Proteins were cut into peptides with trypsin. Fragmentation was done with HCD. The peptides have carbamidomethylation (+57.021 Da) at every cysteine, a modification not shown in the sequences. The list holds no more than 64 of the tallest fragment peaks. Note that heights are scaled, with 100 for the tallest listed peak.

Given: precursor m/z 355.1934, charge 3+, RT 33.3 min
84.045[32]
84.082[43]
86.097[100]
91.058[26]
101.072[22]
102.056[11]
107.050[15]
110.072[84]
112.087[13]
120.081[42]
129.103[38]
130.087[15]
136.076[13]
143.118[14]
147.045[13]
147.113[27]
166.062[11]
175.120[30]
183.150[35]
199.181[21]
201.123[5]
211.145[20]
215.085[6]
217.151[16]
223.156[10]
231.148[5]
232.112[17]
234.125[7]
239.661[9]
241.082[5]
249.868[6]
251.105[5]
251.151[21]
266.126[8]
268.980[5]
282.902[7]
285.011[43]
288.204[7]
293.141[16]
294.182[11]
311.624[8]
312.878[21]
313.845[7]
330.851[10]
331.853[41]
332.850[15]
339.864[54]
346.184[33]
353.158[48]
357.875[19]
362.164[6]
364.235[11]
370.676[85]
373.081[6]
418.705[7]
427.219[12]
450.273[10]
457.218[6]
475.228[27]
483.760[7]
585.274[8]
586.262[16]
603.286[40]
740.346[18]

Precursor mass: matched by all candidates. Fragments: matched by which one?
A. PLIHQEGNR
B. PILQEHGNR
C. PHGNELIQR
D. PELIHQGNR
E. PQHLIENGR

A, i.e. PLIHQEGNR. Match counts for b and y ions: 10 for A, 7 for B, 2 for C, 3 for D and 4 for E.

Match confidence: 99%
Ion assignments: 175.120 [y1 +R], 346.184 [y3 +GN], 475.228 [y4 +E], 603.286 [y5 +Q], 740.346 [y6 +H], 370.676 [y6^2], 427.219 [y7^2 +I], 483.760 [y8^2 +L], 211.145 [b2 +PL], 231.148 [b4^2 +IH], 457.218 [y4-18], 585.274 [y5-18], 586.262 [y5-17], 293.141 [y5-18^2], 362.164 [y6-17^2], 418.705 [y7-17^2], 183.150 [a2], 223.156 [internal IH-28], 251.151 [internal IH], 266.126 [internal HQ], 364.235 [internal LIH], 84.045 [imm(E-18)], 86.097 [imm(L/I)], 101.072 [imm(Q)], 102.056 [imm(E)], 110.072 [imm(H)], 112.087 [imm(R-17)]